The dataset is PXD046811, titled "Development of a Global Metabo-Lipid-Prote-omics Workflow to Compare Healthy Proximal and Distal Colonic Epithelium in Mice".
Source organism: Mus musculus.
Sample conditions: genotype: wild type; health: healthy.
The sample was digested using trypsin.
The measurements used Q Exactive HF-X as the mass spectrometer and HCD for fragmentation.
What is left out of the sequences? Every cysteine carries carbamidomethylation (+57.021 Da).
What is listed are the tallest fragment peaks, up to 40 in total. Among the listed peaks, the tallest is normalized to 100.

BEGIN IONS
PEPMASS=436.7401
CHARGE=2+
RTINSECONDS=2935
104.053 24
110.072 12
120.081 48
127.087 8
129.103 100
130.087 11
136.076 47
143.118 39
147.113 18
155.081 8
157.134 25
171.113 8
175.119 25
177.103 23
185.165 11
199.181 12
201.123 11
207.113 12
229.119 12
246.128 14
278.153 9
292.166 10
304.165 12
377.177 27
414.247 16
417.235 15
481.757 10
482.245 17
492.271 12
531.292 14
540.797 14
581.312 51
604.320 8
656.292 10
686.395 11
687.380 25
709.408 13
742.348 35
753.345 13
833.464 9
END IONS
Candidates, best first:
- YKVGFMK (almost certain)
Monoisotopic mass: 871.4626 Da; Mass error: +3.5 ppm; Share of listed intensity explained: 45%; Backbone bonds with an ion: 5 of 6; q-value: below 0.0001; Source protein: Xanthine dehydrogenase/oxidase (Xdh, Q00519); Location: 849-855; Protein's organism: Mus musculus; Observed mass: 871.466 Da; Stretches of unproven order: G4-F5
Peak labels:
y1: 147.113
y2: 278.153
y4: 482.245
y5: 581.312
y6: 709.408
b2: 292.166
y1-H2O: 129.103
y1-NH3: 130.087
internal VGF: 304.165
M immonium: 104.053
F immonium: 120.081
Y immonium: 136.076